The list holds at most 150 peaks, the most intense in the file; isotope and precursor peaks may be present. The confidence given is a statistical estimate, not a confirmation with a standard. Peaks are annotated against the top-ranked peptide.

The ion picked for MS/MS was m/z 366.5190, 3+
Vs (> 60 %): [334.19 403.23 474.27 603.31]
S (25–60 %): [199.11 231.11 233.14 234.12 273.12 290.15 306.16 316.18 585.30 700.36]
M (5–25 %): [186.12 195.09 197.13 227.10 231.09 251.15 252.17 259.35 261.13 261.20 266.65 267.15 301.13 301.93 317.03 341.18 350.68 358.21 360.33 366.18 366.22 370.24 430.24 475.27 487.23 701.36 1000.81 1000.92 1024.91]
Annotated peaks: 290.15 (y2) | 403.23 (y3) | 474.27 (y4) | 603.31 (y5) | 700.36 (y6) | 350.68 (y6(2+)) | 273.12 (y2-NH3) | 585.30 (y5-H2O) | 197.13 (b2-CH4SO) | 334.19 (b3-CH4SO) | 475.27 (y4 13C) | 701.36 (y6 13C)
Ranking:
1) M[+15.9949]IHPEALDR (confidence 99%)
Mods: oxidation on M1; Calculated mass: 1096.5335 Da; Precursor error: +1.5 ppm; Matched intensity: 48%; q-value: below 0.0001; Source protein: Exopolyphosphatase, putative (CT0099, Q8KG69); Position in protein: 65-73; Residues whose order the peaks leave open: M1-H3, D8-R9

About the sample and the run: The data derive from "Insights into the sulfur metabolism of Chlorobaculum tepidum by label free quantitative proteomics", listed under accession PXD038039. Species: Chlorobaculum tepidum TLS. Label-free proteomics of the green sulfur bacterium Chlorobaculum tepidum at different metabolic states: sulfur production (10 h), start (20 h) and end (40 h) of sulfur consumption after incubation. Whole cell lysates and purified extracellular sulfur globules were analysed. Sample details: material: whole cell lysate; time: 20 hours post incubation. For digestion, trypsin was used. Fragmentation was done with HCD.